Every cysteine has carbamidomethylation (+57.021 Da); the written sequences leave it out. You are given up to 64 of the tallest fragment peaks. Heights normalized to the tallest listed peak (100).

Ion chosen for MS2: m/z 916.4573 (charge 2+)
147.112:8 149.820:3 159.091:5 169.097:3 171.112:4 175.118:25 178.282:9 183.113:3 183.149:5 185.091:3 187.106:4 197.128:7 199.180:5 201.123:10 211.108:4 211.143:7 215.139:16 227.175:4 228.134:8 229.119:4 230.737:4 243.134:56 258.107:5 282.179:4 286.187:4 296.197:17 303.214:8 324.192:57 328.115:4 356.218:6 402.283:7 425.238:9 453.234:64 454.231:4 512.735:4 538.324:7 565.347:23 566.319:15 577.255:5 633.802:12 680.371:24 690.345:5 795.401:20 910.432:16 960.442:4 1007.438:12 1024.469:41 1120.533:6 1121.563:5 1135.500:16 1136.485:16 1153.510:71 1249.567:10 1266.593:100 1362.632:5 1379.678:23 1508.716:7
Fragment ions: 175.118 [y1 +R], 303.214 [y2 +K], 402.283 [y3 +V], 565.347 [y4 +Y], 680.371 [y5 +D], 795.401 [y6 +D], 910.432 [y7 +D], 1024.469 [y8 +N], 512.735 [y8^2], 1153.510 [y9 +E], 577.255 [y9^2], 1266.593 [y10 +L], 633.802 [y10^2], 1379.678 [y11 +I], 690.345 [y11^2], 1508.716 [y12 +E], 211.108 [b2 +[-17.0265]-QV], 324.192 [b3 +I], 453.234 [b4 +E], 566.319 [b5 +I], 286.187 [y2-NH3], 1007.438 [y8-NH3], 1136.485 [y9-NH3], 1249.567 [b11-H2O], 183.113 [a2], 296.197 [a3], 425.238 [a4], 538.324 [a5], 199.180 [internal IL-CO], 215.139 [internal IE-CO], 227.175 [internal IL], 243.134 [internal IE], 356.218 [internal IEI]
ID: [-17.0265]-QVIEILENDDDYVKR
Est. probability: 99%
Modifications: cyclisation to pyroglutamate on the N-terminus
Monoisotopic mass: 1830.9000 Da
Precursor mass error: +0.0 ppm
Intensity explained: 84%
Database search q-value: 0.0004
Observed mass: 1830.900 Da
Order taken from the database: Q1-V2

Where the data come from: Digestion of the proteins employed trypsin. The instrument was Orbitrap Fusion Lumos.